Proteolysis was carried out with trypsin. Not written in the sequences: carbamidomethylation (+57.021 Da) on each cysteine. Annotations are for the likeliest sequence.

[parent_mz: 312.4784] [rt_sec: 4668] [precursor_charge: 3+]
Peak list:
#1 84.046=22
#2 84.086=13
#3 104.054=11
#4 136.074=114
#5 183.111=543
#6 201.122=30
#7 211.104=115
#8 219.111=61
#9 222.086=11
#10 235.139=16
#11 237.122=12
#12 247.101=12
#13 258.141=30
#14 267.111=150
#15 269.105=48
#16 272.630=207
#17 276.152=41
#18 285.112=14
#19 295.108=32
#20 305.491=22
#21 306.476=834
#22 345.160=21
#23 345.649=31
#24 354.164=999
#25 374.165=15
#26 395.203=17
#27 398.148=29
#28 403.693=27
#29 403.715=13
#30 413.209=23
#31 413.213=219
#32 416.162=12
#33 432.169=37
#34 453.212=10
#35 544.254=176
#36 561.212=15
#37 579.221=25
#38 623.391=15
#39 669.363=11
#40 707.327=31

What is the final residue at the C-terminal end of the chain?
It is lysine (K).

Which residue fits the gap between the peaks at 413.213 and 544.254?
A difference of 131.041 is observed; it matches methionine (M), residue mass 131.040.

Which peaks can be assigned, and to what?
276.152 y2; 413.213 y3; 544.254 y4; 272.630 y4^2; 707.327 y5; 354.164 y5^2; 403.693 y6^2; 258.141 y2-H2O; 395.203 y3-H2O; 345.160 y5-H2O^2; 345.649 y5-NH3^2; 211.104 b2-H2O; 374.165 b3-H2O; 201.122 a2; 306.476 parent-H2O^3; 269.105 internal MH; 295.108 internal YM; 398.148 internal MHE; 432.169 internal YMH; 561.212 internal YMHE; 104.054 imm(M); 136.074 imm(Y)

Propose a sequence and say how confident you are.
{"EVYMHEK": "99%"}

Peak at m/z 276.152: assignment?
Ion: y2. m/z: 276.152. Corresponds to the last 2 residues (EK), charge 1+.